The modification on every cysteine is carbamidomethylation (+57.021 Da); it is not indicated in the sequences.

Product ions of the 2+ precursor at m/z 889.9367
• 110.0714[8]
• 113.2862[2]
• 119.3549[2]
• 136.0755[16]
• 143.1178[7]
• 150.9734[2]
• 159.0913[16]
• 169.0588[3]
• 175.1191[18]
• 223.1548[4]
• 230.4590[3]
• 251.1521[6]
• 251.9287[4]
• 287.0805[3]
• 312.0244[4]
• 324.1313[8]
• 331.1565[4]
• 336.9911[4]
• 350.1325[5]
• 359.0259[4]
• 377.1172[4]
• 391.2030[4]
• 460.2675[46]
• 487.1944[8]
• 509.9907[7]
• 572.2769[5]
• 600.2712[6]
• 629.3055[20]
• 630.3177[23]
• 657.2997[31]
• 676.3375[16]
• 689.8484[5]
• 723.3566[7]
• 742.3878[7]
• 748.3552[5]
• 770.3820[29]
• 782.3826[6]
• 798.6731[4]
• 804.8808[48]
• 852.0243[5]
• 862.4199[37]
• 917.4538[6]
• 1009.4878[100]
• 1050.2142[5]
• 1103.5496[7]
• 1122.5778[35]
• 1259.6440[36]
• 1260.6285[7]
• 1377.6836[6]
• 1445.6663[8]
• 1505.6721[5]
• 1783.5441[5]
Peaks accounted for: y1 +R at 175.12, y3 +WV at 460.27, y5 +TD at 676.34, y6 +W at 862.42, y7 +F at 1009.49, y8 +I at 1122.58, y9 +H at 1259.64, y9(2+) at 630.32, y11(2+) +GE at 723.36, y12(2+) +Y at 804.88, b4 at 391.20, b6 +EH at 657.30, b7 +I at 770.38, b8 +F at 917.45, b9 +W at 1103.55, b12 +TDW at 1505.67, a2 at 143.12, a6 at 629.31, a7 at 742.39, internal HI-28 at 223.15, internal HI at 251.15, internal GEH at 324.13, internal YGE at 350.13, internal YGEH at 487.19, imm H at 110.07, imm Y at 136.08, imm W at 159.09
Suggested sequence: AVYGEHIFWTDWVR [very strong]
Chemical formula: C86H115N21O21
Calculated mass: 1777.8576 Da
Error: +0.7 ppm
Backbone bonds with an ion: 11 of 13
Protein: Prolow-density lipoprotein receptor-related protein 1 (LRP1, Q07954)
Location: 2426-2439
Taxon: Homo sapiens
Measured neutral mass: 1777.859 Da

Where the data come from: Sample organism: Homo sapiens. Fragmentation was carried out by HCD.